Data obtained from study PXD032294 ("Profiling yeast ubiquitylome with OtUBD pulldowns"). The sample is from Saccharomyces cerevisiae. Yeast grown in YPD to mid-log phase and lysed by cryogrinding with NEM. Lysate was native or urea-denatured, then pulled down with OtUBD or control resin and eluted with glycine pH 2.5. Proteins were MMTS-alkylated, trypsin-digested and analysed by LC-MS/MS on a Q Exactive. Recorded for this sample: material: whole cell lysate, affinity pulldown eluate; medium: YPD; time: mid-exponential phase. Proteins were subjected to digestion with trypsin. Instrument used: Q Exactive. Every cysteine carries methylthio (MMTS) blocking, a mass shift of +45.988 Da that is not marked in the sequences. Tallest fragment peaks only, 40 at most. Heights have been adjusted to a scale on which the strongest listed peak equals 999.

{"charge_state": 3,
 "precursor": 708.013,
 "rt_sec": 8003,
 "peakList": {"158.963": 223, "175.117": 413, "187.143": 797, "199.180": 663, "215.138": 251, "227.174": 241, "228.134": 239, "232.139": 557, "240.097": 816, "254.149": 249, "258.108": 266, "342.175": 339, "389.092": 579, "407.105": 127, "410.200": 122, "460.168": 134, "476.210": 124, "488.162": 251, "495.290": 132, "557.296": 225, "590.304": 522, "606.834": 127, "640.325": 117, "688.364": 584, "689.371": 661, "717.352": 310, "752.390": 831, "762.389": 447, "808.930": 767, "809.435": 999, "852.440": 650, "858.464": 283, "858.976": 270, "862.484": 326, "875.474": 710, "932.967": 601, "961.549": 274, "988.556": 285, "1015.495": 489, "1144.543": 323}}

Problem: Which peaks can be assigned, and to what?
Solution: y1 at 175.117, b2-H2O at 240.097, b2 at 258.108, b3-H2O at 389.092, b3 at 407.105, b4-H2O at 488.162, y9²⁺ at 557.296, y10²⁺ at 606.834, y11²⁺ at 688.364, y12²⁺ at 752.390, y13²⁺ at 808.930, y13²⁺ M+1 at 809.435, y14²⁺ at 858.464, y15²⁺ at 932.967

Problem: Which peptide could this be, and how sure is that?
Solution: EQCVLQYVFHSRPNLSR 99%

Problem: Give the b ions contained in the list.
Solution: b2 and b3.

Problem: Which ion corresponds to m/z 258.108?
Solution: The identity of the m/z 258.108 peak is b2: the first 2 residues (EQ), charge 1+.